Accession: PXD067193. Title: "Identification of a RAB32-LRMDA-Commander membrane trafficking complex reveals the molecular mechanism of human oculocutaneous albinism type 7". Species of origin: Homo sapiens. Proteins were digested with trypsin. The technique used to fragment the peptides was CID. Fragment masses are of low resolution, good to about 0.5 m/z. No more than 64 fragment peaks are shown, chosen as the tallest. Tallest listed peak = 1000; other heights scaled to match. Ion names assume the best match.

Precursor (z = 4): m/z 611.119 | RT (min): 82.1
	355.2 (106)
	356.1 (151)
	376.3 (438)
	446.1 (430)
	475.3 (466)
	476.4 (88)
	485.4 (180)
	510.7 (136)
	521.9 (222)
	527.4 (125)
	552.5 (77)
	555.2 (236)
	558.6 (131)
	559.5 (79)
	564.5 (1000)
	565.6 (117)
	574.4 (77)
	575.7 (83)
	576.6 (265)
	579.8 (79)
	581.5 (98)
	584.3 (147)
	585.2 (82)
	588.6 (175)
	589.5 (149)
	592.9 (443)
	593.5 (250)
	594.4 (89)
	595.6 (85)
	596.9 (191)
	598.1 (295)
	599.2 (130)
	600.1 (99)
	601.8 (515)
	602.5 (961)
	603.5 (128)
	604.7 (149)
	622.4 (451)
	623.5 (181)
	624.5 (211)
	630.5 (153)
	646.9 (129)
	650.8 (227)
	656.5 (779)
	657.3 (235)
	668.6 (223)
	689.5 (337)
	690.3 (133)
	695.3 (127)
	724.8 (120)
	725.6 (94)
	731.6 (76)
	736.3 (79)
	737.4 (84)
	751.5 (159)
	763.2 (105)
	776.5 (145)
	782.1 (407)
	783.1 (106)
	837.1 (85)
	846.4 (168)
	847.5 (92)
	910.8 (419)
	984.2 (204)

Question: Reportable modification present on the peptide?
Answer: Modified: yes (a TMT 6/10/11-plex tag on the N-terminus, a TMT 6/10/11-plex tag on K1, a TMT 6/10/11-plex tag on K2 and a TMT 6/10/11-plex tag on K12).

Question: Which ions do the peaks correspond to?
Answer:
  376.3 y1 +K[TMT6plex]
  475.3 y2 +V
  622.4 y3 +F
  751.5 y4 +E
  668.6 b5^2
  782.1 b7^2 +IN
  564.5 b8^3 +Q
  910.8 b9^2 +E
  984.2 b10^2 +F
  656.5 b10^3
  689.5 b11^3 +V
  476.4 y2 isotope
  623.5 y3 isotope

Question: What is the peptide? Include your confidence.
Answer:
1. [TMT6plex]-K[TMT6plex]K[TMT6plex]FEDINQEFVK[TMT6plex] [secure, 98%]

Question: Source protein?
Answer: Uveal autoantigen with coiled-coil domains and ankyrin repeats (UACA, Q9BZF9), residues 888 to 899.

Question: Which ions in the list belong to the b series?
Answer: b5, b7, b8, b9, b10 and b11.

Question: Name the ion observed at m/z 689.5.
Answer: You are looking at b11^3 at m/z 689.5, which corresponds to the first 11 residues (KKFEDINQEFV), charge 3+.

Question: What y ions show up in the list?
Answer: y1, y2, y3 and y4.